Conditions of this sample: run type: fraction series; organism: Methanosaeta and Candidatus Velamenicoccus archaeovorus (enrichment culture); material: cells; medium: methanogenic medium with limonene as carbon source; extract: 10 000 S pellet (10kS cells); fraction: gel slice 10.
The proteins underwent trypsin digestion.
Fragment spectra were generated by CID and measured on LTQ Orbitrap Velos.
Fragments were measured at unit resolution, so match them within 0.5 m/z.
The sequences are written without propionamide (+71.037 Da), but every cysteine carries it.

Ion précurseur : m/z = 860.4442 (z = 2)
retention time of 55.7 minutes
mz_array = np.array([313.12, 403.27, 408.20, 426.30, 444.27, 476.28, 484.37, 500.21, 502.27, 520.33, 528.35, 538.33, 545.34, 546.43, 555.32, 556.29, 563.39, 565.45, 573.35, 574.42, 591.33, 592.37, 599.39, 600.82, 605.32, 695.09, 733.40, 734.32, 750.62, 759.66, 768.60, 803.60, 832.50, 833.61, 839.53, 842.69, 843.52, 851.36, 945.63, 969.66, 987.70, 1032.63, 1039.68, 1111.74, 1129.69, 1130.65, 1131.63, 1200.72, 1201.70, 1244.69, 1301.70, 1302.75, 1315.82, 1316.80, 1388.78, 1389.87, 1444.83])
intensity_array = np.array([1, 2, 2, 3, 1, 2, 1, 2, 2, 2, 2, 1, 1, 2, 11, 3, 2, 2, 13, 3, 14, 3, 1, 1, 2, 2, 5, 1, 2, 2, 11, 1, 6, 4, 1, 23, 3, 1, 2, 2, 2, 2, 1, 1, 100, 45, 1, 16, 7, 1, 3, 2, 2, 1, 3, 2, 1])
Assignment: ALFSTAPSLVQEAEEK
Reliability: very high
Modifications: none; Chemical formula: C76H122N18O27; Explained intensity: 77%; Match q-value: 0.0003; Residues whose order the peaks leave open: A1-L2, S8-L9, E15-K16
Explained peaks: 476.28 [y4]; 565.45 [y10++]; 573.35 [b6-H2O]; 574.42 [b6-H2O M+1]; 591.33 [b6]; 592.37 [b6 M+1]; 605.32 [y5]; 695.09 [y13++]; 733.40 [y6]; 734.32 [y6 M+1]; 768.60 [y14++]; 832.50 [y7]; 833.61 [y7 M+1]; 969.66 [b10-H2O]; 987.70 [b10]; 1032.63 [y9]; 1129.69 [y10]; 1130.65 [y10 M+1]; 1200.72 [y11]; 1201.70 [y11 M+1]; 1244.69 [b12]; 1301.70 [y12]; 1302.75 [y12 M+1]; 1315.82 [b13]; 1316.80 [b13 M+1]; 1388.78 [y13]; 1389.87 [y13 M+1]; 1444.83 [b14]